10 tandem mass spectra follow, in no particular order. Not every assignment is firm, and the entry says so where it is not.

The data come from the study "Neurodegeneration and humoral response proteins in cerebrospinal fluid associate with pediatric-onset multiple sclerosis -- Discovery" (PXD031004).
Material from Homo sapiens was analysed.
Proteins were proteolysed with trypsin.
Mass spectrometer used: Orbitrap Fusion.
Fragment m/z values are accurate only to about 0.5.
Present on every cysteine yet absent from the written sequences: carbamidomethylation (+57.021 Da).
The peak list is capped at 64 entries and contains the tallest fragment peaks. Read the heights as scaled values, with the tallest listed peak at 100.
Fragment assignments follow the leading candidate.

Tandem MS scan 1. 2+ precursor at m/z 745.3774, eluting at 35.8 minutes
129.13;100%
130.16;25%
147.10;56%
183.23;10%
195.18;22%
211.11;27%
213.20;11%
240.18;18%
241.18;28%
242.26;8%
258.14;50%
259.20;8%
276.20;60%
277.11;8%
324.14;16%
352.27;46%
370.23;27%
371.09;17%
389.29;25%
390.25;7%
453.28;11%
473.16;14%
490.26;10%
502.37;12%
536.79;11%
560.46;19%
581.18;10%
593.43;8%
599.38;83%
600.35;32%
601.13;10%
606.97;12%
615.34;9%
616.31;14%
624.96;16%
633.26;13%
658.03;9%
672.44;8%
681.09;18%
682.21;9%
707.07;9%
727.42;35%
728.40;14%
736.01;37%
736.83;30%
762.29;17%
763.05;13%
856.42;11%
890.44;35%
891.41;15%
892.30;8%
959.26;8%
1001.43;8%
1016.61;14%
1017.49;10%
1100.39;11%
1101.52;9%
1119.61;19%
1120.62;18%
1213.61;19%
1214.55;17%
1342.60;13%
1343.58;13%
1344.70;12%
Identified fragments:
- 147.10: y1+
- 276.20: y2+
- 633.26: y5+
- 762.29: y6+
- 1119.61: y9+
- 560.46: y9++
- 681.09: y11++
- 258.14: b2+
- 1343.58: b11+
- 129.13: y1-H2O+
- 616.31: y5-NH3+
- 240.18: b2-H2O+
- 241.18: b2-NH3+
- 615.34: b5+ or y5-H2O+
- 736.01: prec-H2O++
- 1344.70: b11+ 13C
Sequence: EQLN(+0.98)ELELLMEK [70%]; else EQ(+0.98)LNELELLMEK [25%]
Localization is not certain.

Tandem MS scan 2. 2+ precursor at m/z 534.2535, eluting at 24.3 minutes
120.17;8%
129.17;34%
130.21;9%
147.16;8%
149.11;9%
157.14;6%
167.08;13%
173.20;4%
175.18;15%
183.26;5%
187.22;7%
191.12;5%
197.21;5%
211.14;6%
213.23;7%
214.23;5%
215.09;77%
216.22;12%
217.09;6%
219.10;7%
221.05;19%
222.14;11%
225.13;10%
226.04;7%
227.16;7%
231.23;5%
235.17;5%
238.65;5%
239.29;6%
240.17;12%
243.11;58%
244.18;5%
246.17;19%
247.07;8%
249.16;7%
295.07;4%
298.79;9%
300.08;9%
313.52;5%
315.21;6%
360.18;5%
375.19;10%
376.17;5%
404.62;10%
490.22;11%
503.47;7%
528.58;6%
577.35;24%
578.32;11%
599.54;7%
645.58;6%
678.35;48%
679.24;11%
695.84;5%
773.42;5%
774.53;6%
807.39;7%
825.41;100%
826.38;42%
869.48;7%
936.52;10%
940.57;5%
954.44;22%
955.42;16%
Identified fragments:
- 175.18: y1+
- 246.17: y2+
- 375.19: y3+
- 490.22: y4+
- 577.35: y5+
- 678.35: y6+
- 825.41: y7+
- 954.44: y8+
- 243.11: b2+
- 578.32: b5+
- 157.14: y1-H2O+
- 807.39: y7-H2O+
- 936.52: y8-H2O+
- 225.13: b2-H2O+
- 215.09: a2+
- 120.17: immonium F
- 679.24: y6+ 13C
- 826.38: y7+ 13C
- 955.42: y8+ 13C
Sequence: IEFTSDQ(+0.98)AR [98%]

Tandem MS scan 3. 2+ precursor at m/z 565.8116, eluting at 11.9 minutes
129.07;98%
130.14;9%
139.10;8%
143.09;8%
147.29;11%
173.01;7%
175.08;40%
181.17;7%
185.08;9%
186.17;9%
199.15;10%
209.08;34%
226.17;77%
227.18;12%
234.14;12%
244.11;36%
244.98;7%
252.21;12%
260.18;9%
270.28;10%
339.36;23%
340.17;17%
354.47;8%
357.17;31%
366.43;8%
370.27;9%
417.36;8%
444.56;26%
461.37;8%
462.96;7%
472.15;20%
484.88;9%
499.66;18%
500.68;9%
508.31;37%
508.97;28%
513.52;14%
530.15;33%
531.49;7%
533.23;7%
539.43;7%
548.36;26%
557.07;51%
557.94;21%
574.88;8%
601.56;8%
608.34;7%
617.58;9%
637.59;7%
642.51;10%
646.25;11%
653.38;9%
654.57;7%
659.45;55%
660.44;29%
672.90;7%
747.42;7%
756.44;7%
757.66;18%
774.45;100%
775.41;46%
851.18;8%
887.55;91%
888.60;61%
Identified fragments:
- 175.08: y1+
- 417.36: y3+
- 530.15: y4+
- 659.45: y5+
- 774.45: y6+
- 887.55: y7+
- 444.56: y7++
- 508.31: y8++
- 244.11: b2+
- 357.17: b3+
- 472.15: b4+
- 756.44: y6-H2O+
- 226.17: b2-H2O+
- 339.36: b3-H2O+
- 557.07: prec-H2O++
- 660.44: y5+ 13C
- 775.41: y6+ 13C
- 888.60: y7+ 13C
Sequence: N(+0.98)KLDELNKR [99%]

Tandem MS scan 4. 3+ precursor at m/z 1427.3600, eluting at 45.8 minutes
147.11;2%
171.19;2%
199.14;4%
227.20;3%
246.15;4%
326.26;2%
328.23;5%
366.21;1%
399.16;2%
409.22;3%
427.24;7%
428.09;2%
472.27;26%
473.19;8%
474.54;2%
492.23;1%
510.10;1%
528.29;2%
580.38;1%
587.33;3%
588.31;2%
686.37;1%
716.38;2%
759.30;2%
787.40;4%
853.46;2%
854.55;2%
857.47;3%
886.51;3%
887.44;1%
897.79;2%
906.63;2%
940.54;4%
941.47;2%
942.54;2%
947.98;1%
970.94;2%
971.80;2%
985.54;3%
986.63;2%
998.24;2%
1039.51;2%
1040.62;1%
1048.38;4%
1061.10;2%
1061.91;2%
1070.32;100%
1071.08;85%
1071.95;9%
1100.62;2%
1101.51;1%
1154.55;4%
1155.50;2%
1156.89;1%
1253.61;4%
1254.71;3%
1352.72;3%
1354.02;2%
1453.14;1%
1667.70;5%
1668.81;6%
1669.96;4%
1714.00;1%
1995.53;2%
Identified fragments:
- 199.14: b2+
- 328.23: b3+
- 427.24: b4+
- 528.29: b5+
- 787.40: b7+
- 886.51: b8+
- 985.54: b9+
- 1100.62: b10+
- 1667.70: b15+
- 409.22: b4-H2O+
- 171.19: a2+
- 428.09: b4+ 13C
- 887.44: b8+ 13C
- 986.63: b9+ 13C
- 1101.51: b10+ 13C
Sequence: TPEVTCVVVDVSHEDPEVQFNWYVDGVEVHNAKTKPR [90%]

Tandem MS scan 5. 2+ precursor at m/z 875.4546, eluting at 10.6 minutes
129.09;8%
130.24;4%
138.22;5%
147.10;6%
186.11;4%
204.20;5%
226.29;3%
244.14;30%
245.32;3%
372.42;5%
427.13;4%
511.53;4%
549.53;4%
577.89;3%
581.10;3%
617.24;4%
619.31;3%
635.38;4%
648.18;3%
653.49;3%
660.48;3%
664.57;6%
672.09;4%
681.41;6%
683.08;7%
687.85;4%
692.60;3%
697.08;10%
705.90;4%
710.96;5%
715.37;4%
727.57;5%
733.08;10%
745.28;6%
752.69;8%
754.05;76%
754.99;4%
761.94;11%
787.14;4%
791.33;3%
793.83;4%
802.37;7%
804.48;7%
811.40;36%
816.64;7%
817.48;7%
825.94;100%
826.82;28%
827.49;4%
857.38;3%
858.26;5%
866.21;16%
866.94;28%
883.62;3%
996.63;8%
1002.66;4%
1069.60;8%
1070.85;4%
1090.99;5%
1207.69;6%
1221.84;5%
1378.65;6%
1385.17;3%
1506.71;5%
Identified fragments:
- 147.10: y1+
- 883.62: y7+
- 1069.60: y8+
- 697.08: y11++
- 811.40: y13++
- 681.41: b6+
- 996.63: b8+
- 1378.65: b11+
- 129.09: y1-H2O+
- 427.13: b4-H2O+
- 244.14: y2+ or b2+
- 754.05: y12++ or b12++
- 866.21: prec-H2O++
Sequence: KDNSVHWERPQ(+0.98)KPK [95%]

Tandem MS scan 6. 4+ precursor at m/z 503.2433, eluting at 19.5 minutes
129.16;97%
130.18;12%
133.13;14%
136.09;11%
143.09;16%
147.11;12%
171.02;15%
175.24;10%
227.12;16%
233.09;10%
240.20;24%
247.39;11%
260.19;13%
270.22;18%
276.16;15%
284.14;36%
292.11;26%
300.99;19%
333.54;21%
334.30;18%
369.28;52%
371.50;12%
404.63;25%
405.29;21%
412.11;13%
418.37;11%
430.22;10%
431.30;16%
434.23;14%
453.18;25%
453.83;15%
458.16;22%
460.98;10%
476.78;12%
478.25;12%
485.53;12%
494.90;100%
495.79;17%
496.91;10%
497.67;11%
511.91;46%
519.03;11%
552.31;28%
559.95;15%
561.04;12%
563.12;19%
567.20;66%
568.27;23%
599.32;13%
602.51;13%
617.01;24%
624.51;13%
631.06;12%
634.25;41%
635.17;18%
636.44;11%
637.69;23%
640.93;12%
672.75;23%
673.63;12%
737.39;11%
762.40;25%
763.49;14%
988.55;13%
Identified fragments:
- 147.11: y1+
- 276.16: y2+
- 988.55: y9+
- 494.90: y9++
- 129.16: y1-H2O+
Sequence: TDCLSLPSFENAIPMGEK picked at isotope +1 [30%]; else GEPGMHGAPGPMGPKGPP(+15.99)GHK picked at isotope +1 [20%]; else GEPGMHGAPGPM(+15.99)GPKGPPGHK picked at isotope +1 [5%]

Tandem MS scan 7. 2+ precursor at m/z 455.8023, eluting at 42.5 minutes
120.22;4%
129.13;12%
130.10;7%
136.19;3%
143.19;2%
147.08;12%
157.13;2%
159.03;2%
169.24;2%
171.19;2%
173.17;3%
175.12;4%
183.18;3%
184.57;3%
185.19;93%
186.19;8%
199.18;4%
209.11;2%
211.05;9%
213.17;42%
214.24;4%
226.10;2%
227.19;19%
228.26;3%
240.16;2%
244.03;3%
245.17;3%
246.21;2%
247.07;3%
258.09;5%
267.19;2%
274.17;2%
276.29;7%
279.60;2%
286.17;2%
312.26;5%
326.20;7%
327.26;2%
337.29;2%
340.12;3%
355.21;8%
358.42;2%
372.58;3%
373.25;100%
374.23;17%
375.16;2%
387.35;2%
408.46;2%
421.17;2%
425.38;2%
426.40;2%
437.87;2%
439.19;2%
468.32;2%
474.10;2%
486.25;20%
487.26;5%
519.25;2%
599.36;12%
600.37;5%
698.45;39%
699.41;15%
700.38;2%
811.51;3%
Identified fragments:
- 147.08: y1+
- 276.29: y2+
- 373.25: y3+
- 486.25: y4+
- 599.36: y5+
- 698.45: y6+
- 811.51: y7+
- 213.17: b2+
- 312.26: b3+
- 129.13: y1-H2O+
- 258.09: y2-H2O+
- 355.21: y3-H2O+
- 468.32: y4-H2O+
- 185.19: a2+
- 374.23: y3+ 13C
- 487.26: y4+ 13C
- 600.37: y5+ 13C
- 699.41: y6+ 13C
Sequence: VIVLLPQ(+0.98)K [99%]

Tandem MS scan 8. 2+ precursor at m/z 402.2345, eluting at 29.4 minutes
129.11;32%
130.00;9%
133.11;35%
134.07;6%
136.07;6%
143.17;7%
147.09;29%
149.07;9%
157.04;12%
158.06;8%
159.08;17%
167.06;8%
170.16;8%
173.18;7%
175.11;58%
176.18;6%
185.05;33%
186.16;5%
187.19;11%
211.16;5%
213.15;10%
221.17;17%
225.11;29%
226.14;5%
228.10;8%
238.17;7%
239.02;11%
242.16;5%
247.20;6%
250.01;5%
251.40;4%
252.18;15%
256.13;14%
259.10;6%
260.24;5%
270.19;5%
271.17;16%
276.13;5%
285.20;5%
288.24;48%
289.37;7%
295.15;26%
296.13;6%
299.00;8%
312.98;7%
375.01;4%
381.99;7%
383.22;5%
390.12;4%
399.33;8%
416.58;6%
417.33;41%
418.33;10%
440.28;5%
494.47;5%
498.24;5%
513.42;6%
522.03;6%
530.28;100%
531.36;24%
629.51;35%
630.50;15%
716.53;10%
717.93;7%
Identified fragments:
- 288.24: y2+
- 417.33: y3+
- 530.28: y4+
- 629.51: y5+
- 716.53: y6+
- 271.17: y2-NH3+
- 399.33: y3-H2O+
- 513.42: y4-NH3+
- 157.04: b2-H2O+
- 256.13: b3-H2O+
- 498.24: b5-H2O+
- 147.09: a2+
- 175.11: b2+ or y1+
- 418.33: y3+ 13C
- 531.36: y4+ 13C
- 630.50: y5+ 13C
Sequence: SSVLQ(+0.98)LR [60%]; else SSVEILR [40%]
More than one sequence is compatible with the scan.

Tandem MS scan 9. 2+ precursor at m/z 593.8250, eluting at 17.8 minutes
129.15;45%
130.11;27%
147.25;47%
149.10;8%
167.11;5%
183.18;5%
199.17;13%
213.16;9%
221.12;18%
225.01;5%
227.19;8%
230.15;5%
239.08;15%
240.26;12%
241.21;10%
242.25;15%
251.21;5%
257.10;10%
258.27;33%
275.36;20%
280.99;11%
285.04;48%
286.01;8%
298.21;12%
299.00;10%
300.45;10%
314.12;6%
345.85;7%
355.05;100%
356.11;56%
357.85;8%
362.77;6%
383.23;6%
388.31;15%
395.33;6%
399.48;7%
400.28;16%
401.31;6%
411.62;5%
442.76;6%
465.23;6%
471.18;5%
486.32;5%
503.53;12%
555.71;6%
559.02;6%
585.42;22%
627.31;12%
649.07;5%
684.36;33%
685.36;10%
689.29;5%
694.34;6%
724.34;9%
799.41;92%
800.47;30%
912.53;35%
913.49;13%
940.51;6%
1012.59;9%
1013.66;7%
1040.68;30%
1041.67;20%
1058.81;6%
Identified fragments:
- 147.25: y1+
- 275.36: y2+
- 388.31: y3+
- 503.53: y4+
- 689.29: y6+
- 227.19: b2+
- 383.23: b3+
- 684.36: b6+
- 799.41: b7+
- 400.28: b7++
- 912.53: b8+
- 1040.68: b9+
- 129.15: y1-H2O+
- 257.10: y2-H2O+
- 258.27: y2-NH3+
- 486.32: y4-NH3+
- 199.17: a2+
- 1012.59: a9+
- 685.36: b6+ 13C
- 800.47: b7+ 13C
- 913.49: b8+ 13C
- 1041.67: b9+ 13C
Sequence: LLRDADDLQK [90%]

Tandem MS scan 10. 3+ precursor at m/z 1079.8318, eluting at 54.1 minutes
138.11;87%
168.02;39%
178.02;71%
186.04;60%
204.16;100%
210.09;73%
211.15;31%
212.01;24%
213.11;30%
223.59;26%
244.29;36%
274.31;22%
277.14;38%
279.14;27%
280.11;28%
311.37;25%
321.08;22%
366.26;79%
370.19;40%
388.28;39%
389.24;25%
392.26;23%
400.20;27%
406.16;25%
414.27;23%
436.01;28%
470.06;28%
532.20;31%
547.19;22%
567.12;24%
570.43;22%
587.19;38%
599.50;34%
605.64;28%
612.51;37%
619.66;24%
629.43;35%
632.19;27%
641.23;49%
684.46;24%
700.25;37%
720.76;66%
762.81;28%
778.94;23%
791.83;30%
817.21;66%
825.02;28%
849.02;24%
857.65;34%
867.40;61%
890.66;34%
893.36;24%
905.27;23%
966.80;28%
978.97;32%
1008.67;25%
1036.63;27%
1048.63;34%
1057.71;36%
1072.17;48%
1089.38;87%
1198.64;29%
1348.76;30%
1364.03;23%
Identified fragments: -
Sequence: no reliable match